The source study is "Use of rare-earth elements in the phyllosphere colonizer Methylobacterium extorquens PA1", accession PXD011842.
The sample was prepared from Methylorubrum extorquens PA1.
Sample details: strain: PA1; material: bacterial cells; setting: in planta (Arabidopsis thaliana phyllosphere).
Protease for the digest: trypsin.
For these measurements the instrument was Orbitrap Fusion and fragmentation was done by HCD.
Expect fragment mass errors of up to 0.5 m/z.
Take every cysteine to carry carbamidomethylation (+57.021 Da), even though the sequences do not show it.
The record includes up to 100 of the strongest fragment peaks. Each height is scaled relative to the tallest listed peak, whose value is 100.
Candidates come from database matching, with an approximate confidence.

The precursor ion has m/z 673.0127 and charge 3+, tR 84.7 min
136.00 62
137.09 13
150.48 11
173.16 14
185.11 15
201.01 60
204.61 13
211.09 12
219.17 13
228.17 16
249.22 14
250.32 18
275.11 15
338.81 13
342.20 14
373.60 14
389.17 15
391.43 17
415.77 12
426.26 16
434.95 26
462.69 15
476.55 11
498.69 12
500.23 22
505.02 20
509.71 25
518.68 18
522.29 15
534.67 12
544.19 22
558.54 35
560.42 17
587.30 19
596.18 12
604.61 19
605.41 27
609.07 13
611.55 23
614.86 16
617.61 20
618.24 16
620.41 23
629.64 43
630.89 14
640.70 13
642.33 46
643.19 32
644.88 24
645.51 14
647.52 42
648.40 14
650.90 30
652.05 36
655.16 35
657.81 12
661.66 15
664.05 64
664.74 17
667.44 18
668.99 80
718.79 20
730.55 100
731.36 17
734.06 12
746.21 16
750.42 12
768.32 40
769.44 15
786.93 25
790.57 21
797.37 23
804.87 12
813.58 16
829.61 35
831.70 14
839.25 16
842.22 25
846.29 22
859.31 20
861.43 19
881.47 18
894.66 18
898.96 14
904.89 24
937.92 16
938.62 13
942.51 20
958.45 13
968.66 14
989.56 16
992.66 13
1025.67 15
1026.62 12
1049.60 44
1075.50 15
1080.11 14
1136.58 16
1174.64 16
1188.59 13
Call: EHDTGIDISGYVTAINALK, probability 99%
Modified residues: none; Monoisotopic mass: 2016.0164 Da; Mass error: -0.1 ppm; Bond coverage: 8 of 18; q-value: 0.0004; Protein: Alpha-1,4-glucan:maltose-1-phosphate maltosyltransferase (glgE, A0A1S1P9N9); Taxon: Methylorubrum extorquens; Measured neutral mass: 2016.016 Da; Order taken from the database: E1-I8, N16-K19
Fragment matches: imm Y 136.00, b2-H2O 249.22, b5-H2O 522.29, y5 558.54, y6 629.64, prec-H2O+++ 667.44, y7 730.55, y7 iso1 731.36, b7-H2O 750.42, b7 or y15++ 768.32, b15++ 786.93, y8 829.61, b8 881.47, b9 968.66, y9 992.66, b10 1025.67, b10 iso1 1026.62, y10 1049.60, y11 1136.58, b11 1188.59